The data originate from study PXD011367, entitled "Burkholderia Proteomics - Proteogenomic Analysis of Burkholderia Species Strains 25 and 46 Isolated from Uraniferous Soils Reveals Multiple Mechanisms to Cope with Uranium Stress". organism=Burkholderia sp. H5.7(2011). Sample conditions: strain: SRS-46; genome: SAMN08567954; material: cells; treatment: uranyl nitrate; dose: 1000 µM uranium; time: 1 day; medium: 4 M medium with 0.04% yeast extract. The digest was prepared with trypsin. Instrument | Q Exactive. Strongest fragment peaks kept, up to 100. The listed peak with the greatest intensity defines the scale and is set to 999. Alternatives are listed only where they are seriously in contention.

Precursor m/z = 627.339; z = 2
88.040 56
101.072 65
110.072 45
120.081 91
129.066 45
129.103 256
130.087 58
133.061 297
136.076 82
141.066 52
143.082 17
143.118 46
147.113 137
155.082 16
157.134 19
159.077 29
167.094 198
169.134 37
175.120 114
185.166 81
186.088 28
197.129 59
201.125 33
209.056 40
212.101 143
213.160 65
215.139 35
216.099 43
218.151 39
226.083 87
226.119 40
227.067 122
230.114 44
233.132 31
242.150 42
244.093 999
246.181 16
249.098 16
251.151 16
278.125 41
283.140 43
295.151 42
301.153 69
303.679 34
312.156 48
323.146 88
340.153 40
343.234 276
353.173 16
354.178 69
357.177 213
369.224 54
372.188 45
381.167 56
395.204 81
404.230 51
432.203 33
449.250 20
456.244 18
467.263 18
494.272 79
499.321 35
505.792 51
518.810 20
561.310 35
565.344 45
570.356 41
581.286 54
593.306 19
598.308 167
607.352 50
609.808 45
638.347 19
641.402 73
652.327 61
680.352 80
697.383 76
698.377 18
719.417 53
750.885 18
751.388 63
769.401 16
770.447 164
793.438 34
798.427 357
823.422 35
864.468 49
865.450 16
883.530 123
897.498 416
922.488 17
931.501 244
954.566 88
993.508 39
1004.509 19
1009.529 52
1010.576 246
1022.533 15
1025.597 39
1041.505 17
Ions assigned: y1 +K (147.113) | y2 +A (218.151) | y3 +W (404.230) | y4 +H(cam) (598.308) | y5 +V (697.383) | y6 +T (798.427) | y7 +V (897.498) | y7++ (449.250) | y8 +I (1010.576) | y8++ (505.792) | b2 +DQ (244.093) | b3 +I (357.177) | b4 +V (456.244) | y1-H2O (129.103) | y1-NH3 (130.087) | y2-NH3 (201.125) | y4-NH3 (581.286) | y5-NH3 (680.352) | y9-NH3++ (561.310) | b2-H2O (226.083) | b2-NH3 (227.067) | b3-NH3 (340.153) | b6-H2O (638.347) | a1 (88.040) | a2 (216.099) | int(IV-CO) (185.166) | int(IV) (213.160) | int(QI) (242.150) | int(H(cam)W-CO) (353.173) | int(H(cam)W) (381.167) | int(TVH(cam)) (395.204) | int(VTVH(cam)) (494.272) | imm Q (101.072) | imm H (110.072)
Putative peptide: DQIVTVH(cam)WAK
Reliability: probable
Could also be: none close
Modified residues: carbamidomethylation on H7
Elemental formula: C57H88N16O16
Calculated monoisotopic mass: 1252.6564 Da
Explained intensity: 52%
From protein: Uncharacterized protein (WJ33_11575, A0A103QKF4)
Protein positions: 90-99
Measured neutral mass: 1252.663 Da